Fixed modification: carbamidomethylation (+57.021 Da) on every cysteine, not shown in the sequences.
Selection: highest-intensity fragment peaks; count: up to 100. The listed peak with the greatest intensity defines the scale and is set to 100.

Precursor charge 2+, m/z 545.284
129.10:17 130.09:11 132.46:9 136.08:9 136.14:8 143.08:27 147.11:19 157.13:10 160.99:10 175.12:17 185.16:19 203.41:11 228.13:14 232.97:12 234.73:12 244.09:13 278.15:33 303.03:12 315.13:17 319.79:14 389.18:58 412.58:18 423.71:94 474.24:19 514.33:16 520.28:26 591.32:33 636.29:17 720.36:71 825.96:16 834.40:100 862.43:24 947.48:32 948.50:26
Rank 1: AALNQ(+0.98)ALEMK (90%) or AALN(+0.98)QALEMK (5%)
Localization is not certain.
Modified residues: deamidation on Q5; Chemical formula: C46H80N12O16S; Source protein: Protein adenylyltransferase FICD (FICD, Q9BVA6); Protein positions: 108-117; Species: Homo sapiens; Stretches of unproven order: L7-E8
Ions assigned, taking the likeliest candidate: 147.11 (y1); 278.15 (y2); 520.28 (y4); 591.32 (y5); 720.36 (y6); 834.40 (y7); 947.48 (y8); 474.24 (y8 2+); 143.08 (b2); 129.10 (y1-H2O); 130.09 (y1-NH3); 389.18 (y3-H2O); 228.13 (internal LN); 244.09 (internal NQ(+0.98)); 315.13 (internal NQ(+0.98)A)

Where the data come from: Source organism: Homo sapiens. Experimental condition: method: LC-MS/MS Q Exactive. Digest: trypsin. Fragmentation mode: HCD.